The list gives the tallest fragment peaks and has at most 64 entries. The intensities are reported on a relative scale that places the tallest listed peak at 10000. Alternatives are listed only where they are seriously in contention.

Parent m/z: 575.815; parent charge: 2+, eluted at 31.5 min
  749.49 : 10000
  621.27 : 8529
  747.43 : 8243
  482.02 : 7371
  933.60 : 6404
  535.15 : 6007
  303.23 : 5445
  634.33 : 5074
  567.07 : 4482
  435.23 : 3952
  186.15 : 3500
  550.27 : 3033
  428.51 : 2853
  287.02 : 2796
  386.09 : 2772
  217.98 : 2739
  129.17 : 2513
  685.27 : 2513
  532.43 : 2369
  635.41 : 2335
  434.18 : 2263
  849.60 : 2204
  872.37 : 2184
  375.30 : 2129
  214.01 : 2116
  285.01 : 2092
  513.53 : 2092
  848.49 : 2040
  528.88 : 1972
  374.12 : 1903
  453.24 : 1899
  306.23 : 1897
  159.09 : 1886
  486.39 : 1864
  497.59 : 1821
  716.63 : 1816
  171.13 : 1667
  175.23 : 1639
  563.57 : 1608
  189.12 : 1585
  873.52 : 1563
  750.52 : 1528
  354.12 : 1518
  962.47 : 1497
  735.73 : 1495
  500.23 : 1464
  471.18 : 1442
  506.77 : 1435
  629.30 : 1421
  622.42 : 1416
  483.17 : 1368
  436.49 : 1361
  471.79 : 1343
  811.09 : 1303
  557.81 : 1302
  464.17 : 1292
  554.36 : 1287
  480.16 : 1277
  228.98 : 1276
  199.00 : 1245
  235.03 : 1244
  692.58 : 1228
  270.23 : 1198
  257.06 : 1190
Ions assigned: 749.49 (y6) | 621.27 (y5) | 482.02 (y8^2) | 303.23 (b3) | 567.07 (p-18^2) | 435.23 (y3) | 550.27 (y4) | 532.43 (y9^2) | 375.30 (y6^2) | 285.01 (b3-18) | 848.49 (y7) | 374.12 (a4) | 171.13 (b2-18) | 175.23 (y1) | 189.12 (b2) | 750.52 (y6+i) | 962.47 (y8) | 622.42 (y5+i)
Best hit: STNVKADLFR
Posterior probability: 99%
Calculated monoisotopic mass: 1149.6142 Da; Cleavages seen: 8 of 9; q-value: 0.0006; Protein: Regulatory protein PhyR (phyR, A0A1S1P885); Residues: 49-58; Organism: Methylorubrum extorquens; Precursor neutral mass: 1149.615 Da

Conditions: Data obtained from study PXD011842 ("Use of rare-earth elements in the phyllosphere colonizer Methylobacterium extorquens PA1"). Organism of origin: Methylorubrum extorquens PA1. Conditions of this sample: strain: PA1; material: bacterial cells. Digestion: trypsin. Precursors were fragmented using HCD; instrument: Orbitrap Fusion. Fragment masses are of low resolution, good to about 0.5 m/z.